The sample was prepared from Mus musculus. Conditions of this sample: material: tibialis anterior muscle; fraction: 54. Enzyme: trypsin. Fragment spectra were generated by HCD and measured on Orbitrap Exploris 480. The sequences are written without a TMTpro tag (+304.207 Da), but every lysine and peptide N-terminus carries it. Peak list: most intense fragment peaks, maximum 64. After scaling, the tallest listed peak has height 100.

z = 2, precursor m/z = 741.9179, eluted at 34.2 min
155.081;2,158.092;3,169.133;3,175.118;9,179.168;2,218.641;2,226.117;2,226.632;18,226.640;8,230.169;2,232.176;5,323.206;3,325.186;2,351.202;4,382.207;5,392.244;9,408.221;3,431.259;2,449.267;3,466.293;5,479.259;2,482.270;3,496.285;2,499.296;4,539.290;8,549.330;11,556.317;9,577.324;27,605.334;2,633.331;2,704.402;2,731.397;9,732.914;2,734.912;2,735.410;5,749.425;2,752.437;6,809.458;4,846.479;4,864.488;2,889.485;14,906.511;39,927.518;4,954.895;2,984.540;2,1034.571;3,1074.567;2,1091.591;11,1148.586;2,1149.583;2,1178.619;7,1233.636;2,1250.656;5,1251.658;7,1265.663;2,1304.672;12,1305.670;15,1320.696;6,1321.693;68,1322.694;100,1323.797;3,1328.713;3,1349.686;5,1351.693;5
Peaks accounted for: y1 +R (175.118) | y5 (499.296) | y6 +G (556.317) | y8 +PV (752.437) | y9 +G (809.458) | y10 +P (906.511) | y11 +Q (1034.571) | y12 +G (1091.591) | b1 +S (392.244) | b2 +G (449.267) | b3 +Q (577.324) | b5 +PG (731.397) | b7 +PV (927.518) | b8 +G (984.540) | y1-NH3 (158.092) | y5-NH3 (482.270) | y6-NH3 (539.290) | y8-NH3 (735.410) | y10-NH3 (889.485) | y12-NH3 (1074.567) | b2-H2O (431.259) | a3 (549.330) | prec-H2O²⁺ (732.914) | internal GPA (226.117) | internal VGPA (325.186) | internal PGPV (351.202) | internal PGPVG (408.221) | internal PVGPAG (479.259)
Potential peptides:
- SGQPGPVGPAGVR, confident
Formula: C58[13C]7H108N18[15N]2O19; Explained intensity: 39%; Bond coverage: 8 of 12; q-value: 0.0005; Neutral mass: 1481.821 Da